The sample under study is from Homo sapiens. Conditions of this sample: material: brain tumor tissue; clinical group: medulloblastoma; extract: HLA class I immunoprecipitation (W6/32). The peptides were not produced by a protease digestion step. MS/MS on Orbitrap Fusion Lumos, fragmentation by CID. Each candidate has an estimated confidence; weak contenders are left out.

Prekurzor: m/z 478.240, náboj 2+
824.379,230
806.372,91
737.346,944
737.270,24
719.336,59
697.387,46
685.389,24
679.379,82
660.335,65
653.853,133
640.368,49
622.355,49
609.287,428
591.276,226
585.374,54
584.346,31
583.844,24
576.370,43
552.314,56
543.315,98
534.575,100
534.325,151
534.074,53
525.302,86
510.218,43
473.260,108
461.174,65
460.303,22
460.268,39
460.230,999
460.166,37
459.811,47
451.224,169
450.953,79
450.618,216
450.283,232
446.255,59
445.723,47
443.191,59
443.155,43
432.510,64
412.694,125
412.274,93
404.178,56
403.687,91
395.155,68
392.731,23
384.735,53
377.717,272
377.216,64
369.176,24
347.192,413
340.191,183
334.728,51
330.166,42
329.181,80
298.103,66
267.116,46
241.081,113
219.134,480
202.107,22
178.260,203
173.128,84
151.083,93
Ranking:
  EEGPPVQSL - almost certain, 99%
Modifications: none; Cleavages seen: 7 of 8; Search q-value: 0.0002; From protein: HCLS1-binding protein 3 (HS1BP3, Q53T59); Position in protein: 178-186; Taxon: Homo sapiens; Observed mass: 954.465 Da
Annotated peaks:
| m/z | ion |
|---|---|
| 219.13 | y2 |
| 347.19 | y3 |
| 543.32 | y5 |
| 640.37 | y6 |
| 697.39 | y7 |
| 510.22 | b5 |
| 609.29 | b6 |
| 737.35 | b7 |
| 824.38 | b8 |
| 329.18 | y3-H2O |
| 330.17 | y3-NH3 |
| 525.30 | y5-H2O |
| 622.36 | y6-H2O |
| 679.38 | y7-H2O |
| 241.08 | b2-H2O |
| 298.10 | b3-H2O |
| 395.16 | b4-H2O |
| 591.28 | b6-H2O |
| 719.34 | b7-H2O |
| 806.37 | b8-H2O |